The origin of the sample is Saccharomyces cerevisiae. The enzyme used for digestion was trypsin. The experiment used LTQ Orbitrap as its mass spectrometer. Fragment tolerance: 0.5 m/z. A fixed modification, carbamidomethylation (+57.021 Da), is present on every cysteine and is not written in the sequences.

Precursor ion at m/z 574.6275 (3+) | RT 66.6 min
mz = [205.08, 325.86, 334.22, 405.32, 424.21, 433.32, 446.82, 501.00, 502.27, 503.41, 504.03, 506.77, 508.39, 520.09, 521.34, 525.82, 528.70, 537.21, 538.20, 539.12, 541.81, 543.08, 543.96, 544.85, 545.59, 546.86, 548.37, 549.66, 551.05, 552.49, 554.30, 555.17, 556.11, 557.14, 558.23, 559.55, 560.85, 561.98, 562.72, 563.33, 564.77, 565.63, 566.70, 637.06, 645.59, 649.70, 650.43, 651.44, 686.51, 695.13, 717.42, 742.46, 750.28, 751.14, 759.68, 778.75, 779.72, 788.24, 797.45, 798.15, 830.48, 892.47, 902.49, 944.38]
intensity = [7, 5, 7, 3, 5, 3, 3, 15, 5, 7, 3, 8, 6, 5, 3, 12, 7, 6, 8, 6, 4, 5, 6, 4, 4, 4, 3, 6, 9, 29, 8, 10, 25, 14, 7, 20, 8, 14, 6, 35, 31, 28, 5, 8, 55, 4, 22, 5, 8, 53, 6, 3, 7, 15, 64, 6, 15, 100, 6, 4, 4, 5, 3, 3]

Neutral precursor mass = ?
1720.861 Da; that is (m/z − 1.00728) times 3.

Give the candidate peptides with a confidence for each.
* FGEVFHINKPEYNK (99%)

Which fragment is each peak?
424.21 = y3; 650.43 = y5; 892.47 = y7; 446.82 = y7++; 503.41 = y8++; 645.59 = y10++; 695.13 = y11++; 759.68 = y12++; 525.82 = y13+++; 205.08 = b2; 334.22 = b3; 433.32 = b4; 717.42 = b6; 830.48 = b7; 944.38 = b8; 788.24 = y13++ or b13++; 651.44 = y5 isotope

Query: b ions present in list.
b2, b3, b4, b6, b7 and b8.

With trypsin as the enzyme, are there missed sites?
No, none.